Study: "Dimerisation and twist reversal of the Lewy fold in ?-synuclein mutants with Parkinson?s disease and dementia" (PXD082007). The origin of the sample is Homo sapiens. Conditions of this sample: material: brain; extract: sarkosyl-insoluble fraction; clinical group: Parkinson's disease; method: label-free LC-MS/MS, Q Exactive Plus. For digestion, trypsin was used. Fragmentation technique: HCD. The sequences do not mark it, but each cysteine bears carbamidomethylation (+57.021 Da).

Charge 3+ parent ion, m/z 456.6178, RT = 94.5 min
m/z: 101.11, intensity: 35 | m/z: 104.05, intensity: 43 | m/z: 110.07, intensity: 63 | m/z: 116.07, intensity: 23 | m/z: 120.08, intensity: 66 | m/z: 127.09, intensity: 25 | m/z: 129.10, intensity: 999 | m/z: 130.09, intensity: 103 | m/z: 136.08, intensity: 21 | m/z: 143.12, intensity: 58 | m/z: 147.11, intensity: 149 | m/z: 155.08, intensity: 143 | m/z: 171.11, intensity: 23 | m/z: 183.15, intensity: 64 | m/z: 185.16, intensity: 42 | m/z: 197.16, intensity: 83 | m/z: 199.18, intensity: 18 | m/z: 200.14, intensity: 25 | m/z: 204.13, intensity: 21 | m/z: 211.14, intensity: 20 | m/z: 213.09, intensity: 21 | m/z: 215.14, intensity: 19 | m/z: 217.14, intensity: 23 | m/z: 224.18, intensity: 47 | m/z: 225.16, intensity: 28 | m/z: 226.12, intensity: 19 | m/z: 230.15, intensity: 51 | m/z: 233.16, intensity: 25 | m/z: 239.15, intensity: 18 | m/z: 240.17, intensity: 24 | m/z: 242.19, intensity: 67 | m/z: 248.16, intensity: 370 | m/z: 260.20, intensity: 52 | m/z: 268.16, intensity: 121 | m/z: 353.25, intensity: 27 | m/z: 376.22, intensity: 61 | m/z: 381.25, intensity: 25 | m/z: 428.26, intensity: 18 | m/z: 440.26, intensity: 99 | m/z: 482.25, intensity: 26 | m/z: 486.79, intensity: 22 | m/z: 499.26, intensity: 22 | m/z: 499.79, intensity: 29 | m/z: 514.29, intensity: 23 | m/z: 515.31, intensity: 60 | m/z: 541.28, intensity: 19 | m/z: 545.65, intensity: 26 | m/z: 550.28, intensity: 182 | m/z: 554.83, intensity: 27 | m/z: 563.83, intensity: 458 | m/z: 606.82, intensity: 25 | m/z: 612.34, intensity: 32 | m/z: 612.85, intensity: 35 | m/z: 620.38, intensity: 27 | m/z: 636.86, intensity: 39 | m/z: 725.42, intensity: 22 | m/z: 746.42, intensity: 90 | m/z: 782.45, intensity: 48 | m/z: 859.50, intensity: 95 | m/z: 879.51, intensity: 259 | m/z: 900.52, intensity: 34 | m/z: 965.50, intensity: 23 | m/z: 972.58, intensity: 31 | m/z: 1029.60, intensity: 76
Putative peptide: KLPGIIGRIGDTK
Posterior probability: 99%
Formula: C61H110N18O17; Theoretical neutral mass: 1366.8296 Da; Share of listed intensity explained: 60%; Bond coverage: 7 of 12; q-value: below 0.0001; Species: Homo sapiens; Stretches of unproven order: K1-L2, G7-D11
Peak annotations: 147.11 [y1], 248.16 [y2], 746.42 [y7], 859.50 [y8], 972.58 [y9], 486.79 [y9²⁺], 1029.60 [y10], 515.31 [y10²⁺], 563.83 [y11²⁺], 376.22 [y11³⁺], 242.19 [b2], 129.10 [y1-H2O], 130.09 [y1-NH3], 230.15 [y2-H2O], 116.07 [y2-NH3²⁺], 554.83 [y11-H2O²⁺], 224.18 [b2-H2O], 225.16 [b2-NH3], 101.11 [a1], 268.16 [internal LPG], 381.25 [internal LPGI]